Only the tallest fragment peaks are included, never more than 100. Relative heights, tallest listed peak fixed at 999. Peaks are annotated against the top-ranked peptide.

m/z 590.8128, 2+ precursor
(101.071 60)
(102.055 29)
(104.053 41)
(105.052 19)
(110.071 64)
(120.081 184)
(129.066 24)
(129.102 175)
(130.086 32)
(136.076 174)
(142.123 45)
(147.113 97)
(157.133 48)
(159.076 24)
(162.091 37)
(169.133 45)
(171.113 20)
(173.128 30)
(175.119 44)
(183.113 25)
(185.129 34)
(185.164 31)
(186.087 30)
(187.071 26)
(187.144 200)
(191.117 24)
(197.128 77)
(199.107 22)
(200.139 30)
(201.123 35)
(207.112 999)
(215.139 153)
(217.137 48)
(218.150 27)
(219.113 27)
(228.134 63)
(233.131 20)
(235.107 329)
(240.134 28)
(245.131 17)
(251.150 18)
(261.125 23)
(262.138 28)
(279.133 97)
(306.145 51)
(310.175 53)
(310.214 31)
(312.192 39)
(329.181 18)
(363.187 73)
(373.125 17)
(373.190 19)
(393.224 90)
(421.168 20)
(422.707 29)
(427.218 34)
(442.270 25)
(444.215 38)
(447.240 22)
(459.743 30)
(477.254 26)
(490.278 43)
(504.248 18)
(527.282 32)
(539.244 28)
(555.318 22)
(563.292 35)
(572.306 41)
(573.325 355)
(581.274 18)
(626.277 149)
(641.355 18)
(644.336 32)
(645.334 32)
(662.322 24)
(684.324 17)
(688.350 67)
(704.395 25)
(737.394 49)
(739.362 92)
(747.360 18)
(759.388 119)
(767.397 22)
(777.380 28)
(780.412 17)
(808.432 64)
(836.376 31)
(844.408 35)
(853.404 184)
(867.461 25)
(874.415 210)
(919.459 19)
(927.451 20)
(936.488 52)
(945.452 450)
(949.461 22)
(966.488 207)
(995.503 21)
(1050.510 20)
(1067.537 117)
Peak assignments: y8 966.488; a2 187.144; y7 853.404; y1-H2O 129.102; immonium Y 136.076; b2 215.139; y5 626.277; y9 1067.537; y1 147.113; y6 739.362; b2-H2O 197.128; y2 310.175; y1-NH3 130.086; y7-NH3 836.376; b3-H2O 310.214; y4 539.244; b4 442.270; y8-NH3 949.461; y9-NH3 1050.510; internal-TLN 329.181
Sequence: ITLNISNDYK
Match confidence: very strong, 99%
Next best: n/a
PTMs: none
Chemical formula: C52H85N13O18
Backbone bonds with an ion: 8 of 9
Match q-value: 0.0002
Precursor neutral mass: 1179.611 Da
Order taken from the database: N7-D8
Probable co-eluting peptide: SFADADPLTDK, 2+, precursor 590.28. Ions: b2 235.107; y2 262.138; b3 306.145; y3 363.187; b4 421.168; y5 573.325; y6 688.350; y7 759.388; y8 874.415; y9 945.452

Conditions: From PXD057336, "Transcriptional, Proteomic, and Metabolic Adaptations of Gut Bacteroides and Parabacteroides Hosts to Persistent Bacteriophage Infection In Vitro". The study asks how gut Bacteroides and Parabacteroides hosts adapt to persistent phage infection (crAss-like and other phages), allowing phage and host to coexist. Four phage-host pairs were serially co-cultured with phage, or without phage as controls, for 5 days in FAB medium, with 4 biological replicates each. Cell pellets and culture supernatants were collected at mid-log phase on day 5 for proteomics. Proteins were cut into peptides with trypsin. The instrument in this experiment was Orbitrap Exploris 480; ions were fragmented by HCD.